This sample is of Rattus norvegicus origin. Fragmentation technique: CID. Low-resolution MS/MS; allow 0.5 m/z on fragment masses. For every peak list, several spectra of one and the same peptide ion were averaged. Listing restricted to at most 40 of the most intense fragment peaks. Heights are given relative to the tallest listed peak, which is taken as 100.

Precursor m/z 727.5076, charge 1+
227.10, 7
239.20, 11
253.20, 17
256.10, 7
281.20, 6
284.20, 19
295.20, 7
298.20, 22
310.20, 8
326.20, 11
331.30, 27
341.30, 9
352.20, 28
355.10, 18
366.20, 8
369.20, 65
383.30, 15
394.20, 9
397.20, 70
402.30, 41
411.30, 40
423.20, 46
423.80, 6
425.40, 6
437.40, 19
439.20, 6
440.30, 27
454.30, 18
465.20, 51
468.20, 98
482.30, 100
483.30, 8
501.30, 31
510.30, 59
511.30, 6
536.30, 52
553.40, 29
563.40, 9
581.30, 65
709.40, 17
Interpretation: LLVALAK, probability 90%; LLAGILK, probability 10%
Monoisotopic mass: 726.5004 Da | Explained intensity: 48% | Cleavages seen: 5 of 6 | Species: Rattus norvegicus | Order taken from the database: none
Ions assigned for the leading candidate: 402.30 y4; 501.30 y5; 326.20 b3; 397.20 b4; 510.30 b5; 581.30 b6; 563.40 b6-H2O; 298.20 a3; 369.20 a4; 482.30 a5; 553.40 a6; 709.40 precursor-H2O; 511.30 b5 13C